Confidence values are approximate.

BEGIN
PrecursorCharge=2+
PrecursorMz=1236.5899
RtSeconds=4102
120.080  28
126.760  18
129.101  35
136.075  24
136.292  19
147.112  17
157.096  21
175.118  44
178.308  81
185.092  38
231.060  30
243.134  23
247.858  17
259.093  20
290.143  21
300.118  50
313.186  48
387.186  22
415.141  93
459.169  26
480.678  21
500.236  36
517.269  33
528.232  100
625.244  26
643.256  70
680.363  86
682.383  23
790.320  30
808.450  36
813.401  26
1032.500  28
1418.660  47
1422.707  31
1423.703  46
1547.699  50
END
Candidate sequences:
1) (+27.99)-GVDDLDFFIGDEAIEKPTYATK | 40%
Peaks accounted for: 120.080 Imm-F, 129.101 y1-H2O, 136.075 Imm-Y, 147.112 y1, 157.096 a2, 185.092 b2, 231.060 int. DD, 243.134 int. IE, 300.118 b3, 415.141 b4, 459.169 int. DDLD, 500.236 a5, 528.232 b5, 625.244 b6-H2O, 643.256 b6, 680.363 y6, 790.320 b7, 808.450 y7, 1422.707 y13, 1423.703 y13+i

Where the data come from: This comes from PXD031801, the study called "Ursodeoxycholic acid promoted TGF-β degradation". The sample material stems from Mus musculus. Peptides were produced with trypsin as the protease. The mass spectrometer used was Orbitrap Fusion Lumos, with HCD as the fragmentation method.